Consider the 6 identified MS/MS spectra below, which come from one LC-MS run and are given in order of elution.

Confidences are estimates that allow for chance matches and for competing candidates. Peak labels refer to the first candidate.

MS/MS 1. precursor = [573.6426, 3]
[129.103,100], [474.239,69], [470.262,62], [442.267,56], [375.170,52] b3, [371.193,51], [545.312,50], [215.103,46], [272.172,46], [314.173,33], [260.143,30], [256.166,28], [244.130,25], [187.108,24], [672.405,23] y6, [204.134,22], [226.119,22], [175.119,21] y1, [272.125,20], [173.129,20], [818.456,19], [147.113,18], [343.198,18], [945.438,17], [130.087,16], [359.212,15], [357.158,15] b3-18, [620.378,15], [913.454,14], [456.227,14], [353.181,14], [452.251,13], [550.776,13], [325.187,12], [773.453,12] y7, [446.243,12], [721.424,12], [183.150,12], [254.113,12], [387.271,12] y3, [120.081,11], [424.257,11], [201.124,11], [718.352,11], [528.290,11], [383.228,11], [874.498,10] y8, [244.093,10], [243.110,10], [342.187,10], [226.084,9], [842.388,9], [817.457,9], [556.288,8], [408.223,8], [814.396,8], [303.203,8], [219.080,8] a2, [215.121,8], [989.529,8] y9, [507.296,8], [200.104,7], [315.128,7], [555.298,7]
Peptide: MDKINKDTTVGEVIR
Chance of being right: 0.90
Alternative assignments: n/a

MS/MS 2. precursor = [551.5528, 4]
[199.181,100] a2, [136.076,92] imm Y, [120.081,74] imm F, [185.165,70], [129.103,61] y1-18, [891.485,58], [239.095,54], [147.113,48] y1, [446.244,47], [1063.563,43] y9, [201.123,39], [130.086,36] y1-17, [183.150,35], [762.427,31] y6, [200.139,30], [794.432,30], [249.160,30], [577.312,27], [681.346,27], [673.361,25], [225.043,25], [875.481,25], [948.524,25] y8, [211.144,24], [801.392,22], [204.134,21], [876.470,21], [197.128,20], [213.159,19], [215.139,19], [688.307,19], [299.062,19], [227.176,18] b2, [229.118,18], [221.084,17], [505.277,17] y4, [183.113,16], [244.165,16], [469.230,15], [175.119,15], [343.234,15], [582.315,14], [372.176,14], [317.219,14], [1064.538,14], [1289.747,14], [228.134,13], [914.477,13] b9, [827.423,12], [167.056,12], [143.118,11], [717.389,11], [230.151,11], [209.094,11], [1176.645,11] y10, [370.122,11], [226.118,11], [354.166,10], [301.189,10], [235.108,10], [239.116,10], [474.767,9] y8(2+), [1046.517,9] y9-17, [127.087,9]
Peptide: IIGATHSAYLLDSVTRPNFK
Chance of being right: 0.90
Alternative assignments: n/a

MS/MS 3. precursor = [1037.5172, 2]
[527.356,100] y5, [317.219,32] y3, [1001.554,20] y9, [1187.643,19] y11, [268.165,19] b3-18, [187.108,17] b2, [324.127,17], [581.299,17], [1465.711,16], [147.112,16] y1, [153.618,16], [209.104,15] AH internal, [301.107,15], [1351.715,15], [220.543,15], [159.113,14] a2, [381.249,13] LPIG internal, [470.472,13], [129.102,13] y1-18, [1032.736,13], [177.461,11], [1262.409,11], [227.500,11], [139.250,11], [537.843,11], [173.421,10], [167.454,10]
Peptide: SVVDAHDYSVSC[Carbamidomethyl]NLPIGLK
Chance of being right: 0.90
Alternative assignments: n/a

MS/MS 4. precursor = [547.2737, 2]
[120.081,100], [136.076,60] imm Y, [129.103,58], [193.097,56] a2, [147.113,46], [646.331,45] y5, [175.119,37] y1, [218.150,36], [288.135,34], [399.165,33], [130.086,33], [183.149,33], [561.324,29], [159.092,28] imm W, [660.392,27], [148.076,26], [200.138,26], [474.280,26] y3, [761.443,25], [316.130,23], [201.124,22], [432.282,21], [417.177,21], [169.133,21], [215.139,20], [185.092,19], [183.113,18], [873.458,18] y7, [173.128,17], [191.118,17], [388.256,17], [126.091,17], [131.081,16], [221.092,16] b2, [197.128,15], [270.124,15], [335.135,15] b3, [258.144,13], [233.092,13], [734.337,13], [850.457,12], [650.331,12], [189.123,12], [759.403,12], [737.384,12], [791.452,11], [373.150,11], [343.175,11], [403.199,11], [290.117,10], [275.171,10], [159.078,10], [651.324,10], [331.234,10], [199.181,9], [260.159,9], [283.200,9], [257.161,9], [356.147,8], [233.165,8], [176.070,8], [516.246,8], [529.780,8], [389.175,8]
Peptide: GYNIGDIWR
Chance of being right: 0.98
Alternative assignments: n/a

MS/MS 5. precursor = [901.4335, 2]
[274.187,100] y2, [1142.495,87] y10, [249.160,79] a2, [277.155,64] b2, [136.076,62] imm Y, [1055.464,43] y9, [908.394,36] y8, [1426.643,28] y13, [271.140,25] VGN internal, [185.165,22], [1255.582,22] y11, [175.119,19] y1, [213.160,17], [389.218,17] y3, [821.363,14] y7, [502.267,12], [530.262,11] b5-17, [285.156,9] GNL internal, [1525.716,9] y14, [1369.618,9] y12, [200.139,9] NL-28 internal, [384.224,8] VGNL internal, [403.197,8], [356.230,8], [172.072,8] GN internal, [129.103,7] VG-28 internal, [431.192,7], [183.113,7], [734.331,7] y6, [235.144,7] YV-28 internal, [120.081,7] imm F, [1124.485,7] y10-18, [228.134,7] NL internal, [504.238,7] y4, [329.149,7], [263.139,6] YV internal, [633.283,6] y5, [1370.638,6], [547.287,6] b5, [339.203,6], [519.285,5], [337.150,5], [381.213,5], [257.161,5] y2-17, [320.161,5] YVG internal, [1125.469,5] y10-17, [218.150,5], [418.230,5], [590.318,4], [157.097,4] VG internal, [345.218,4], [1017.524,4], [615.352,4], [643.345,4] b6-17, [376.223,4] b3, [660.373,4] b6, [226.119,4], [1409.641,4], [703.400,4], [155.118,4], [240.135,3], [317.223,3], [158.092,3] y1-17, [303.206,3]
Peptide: LYVGNLSFSSTEDDVR
Chance of being right: 0.99
Alternative assignments: n/a

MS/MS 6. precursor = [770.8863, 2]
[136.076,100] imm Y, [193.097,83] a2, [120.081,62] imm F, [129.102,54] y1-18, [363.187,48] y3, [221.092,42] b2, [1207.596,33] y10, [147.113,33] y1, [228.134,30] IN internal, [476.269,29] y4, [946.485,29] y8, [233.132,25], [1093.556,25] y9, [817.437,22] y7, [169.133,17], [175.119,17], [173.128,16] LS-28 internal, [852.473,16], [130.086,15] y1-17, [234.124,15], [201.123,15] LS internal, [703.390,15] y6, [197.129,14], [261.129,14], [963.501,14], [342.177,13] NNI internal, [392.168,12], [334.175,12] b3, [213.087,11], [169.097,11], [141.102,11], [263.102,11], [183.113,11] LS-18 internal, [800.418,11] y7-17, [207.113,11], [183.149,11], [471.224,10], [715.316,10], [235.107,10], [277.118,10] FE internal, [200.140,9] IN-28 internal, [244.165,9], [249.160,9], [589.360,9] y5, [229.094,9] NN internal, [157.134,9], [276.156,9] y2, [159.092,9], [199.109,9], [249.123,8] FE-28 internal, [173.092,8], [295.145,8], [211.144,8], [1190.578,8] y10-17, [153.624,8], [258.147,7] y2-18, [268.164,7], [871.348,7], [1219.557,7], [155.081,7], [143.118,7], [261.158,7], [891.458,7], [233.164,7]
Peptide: GYINFENNILSEK
Chance of being right: 0.99
Alternative assignments: n/a

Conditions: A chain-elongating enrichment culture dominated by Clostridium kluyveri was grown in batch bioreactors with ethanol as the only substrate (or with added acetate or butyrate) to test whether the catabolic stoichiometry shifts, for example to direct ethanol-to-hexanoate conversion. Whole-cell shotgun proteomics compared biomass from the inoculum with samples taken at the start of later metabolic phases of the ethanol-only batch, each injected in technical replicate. Cell pellets lysed by bead beating in TEAB/NaDOC/B-PER, TCA precipitation, reduction, alkylation, trypsin digestion, HLB SPE; nanoLC C18 (EASY-nLC 1200) with Q Exactive Plus Orbitrap, DDA top 10, label-free quantification. The sample was digested using trypsin. How were the ions fragmented? By HCD.